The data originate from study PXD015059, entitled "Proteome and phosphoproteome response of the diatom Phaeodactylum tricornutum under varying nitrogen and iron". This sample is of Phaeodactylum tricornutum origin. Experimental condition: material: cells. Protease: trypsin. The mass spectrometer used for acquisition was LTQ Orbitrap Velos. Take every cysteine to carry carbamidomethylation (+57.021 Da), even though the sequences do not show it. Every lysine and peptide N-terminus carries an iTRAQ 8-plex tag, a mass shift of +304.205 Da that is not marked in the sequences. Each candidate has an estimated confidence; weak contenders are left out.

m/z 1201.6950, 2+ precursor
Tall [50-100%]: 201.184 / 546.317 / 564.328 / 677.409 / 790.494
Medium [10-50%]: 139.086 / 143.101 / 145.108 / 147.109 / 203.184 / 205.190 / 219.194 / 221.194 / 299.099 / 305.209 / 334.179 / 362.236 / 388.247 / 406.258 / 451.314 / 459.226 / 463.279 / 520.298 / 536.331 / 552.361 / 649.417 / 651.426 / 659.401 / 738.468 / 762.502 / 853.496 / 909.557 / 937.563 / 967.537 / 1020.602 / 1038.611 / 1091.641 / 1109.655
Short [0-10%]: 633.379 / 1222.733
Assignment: TGTLLFTAINVNDSVTK
Certainty: 0.99
Molecular formula: C93[13C]14H180N26[15N]2O33 | Theoretical neutral mass: 2401.3678 Da | Intensity explained: 68% | Backbone bonds with an ion: 15 of 16 | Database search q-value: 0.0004 | Protein match: Adenosylhomocysteinase (PHATRDRAFT_18319, B7FT14) | Species: Phaeodactylum tricornutum
Assigned peaks: 451.314 y1, 552.361 y2, 651.426 y3, 738.468 y4, 853.496 y5, 967.537 y6, 406.258 b1, 463.279 b2, 564.328 b3, 677.409 b4, 790.494 b5, 937.563 b6, 1038.611 b7, 1109.655 b8, 1222.733 b9, 546.317 b3-18, 659.401 b4-18, 1020.602 b7-18, 1091.641 b8-18, 536.331 a3, 649.417 a4, 762.502 a5, 305.209 whole tag